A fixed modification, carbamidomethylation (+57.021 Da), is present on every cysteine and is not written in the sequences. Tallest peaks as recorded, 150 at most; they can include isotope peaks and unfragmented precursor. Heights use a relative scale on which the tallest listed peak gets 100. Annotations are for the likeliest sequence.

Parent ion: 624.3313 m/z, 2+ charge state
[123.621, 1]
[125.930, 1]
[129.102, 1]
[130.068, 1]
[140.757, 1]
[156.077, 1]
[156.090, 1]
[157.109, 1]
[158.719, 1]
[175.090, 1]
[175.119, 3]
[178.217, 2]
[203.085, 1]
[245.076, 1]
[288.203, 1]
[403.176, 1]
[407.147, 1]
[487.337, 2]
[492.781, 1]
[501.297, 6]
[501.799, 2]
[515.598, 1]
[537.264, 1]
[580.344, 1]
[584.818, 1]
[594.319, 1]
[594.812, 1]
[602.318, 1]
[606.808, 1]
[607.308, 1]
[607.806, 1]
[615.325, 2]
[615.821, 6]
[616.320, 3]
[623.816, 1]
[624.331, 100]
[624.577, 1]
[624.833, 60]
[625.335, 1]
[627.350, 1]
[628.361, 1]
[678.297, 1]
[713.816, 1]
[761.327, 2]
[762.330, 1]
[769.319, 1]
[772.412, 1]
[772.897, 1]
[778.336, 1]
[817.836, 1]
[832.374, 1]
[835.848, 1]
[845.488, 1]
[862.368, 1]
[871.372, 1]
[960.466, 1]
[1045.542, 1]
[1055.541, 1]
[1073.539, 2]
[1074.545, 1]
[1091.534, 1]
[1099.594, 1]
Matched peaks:
y1-H2O: 157.109
y1: 175.119
y2: 288.203
b3: 403.176
y4: 487.337
y8-NH3^2: 492.781
y8^2: 501.297
y8^2 iso1: 501.799
precursor-H2O^2: 615.325
precursor-NH3^2: 615.821
precursor-NH3^2 iso1: 616.320
precursor^2: 624.331
precursor^2 iso1: 624.833
precursor^2 iso2: 625.335
b6: 761.327
b6 iso1: 762.330
b7: 832.374
y7: 845.488
b8: 960.466
a9: 1045.542
b9-H2O: 1055.541
b9: 1073.539
b9 iso1: 1074.545
y9-NH3: 1099.594
Plausible peptides:
  MDRTQEAKIR (high)
PTMs: none; Monoisotopic mass: 1246.6452 Da; Intensity explained: 91%; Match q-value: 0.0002; Order taken from the database: M1-D2, T4-E6

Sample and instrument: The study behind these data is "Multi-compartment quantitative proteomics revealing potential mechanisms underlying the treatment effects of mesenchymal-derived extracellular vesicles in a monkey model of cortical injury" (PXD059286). Origin (species): Macaca mulatta. Aged female rhesus monkeys received a cortical injury to the hand area of primary motor cortex and were given intravenous vehicle (PBS) or mesenchymal stromal cell-derived extracellular vesicles; brain tissue, CSF and plasma proteomes were profiled over time. These runs are depleted plasma collected 14 days after injury, before the second infusion, from six monkeys. Recorded for this sample: material: depleted plasma; health: cortical injury of primary motor cortex; time: 14 days after injury (before second infusion). Protease for the digest: trypsin. The fragmentation method was HCD, and the measurements were made on Orbitrap Fusion Lumos.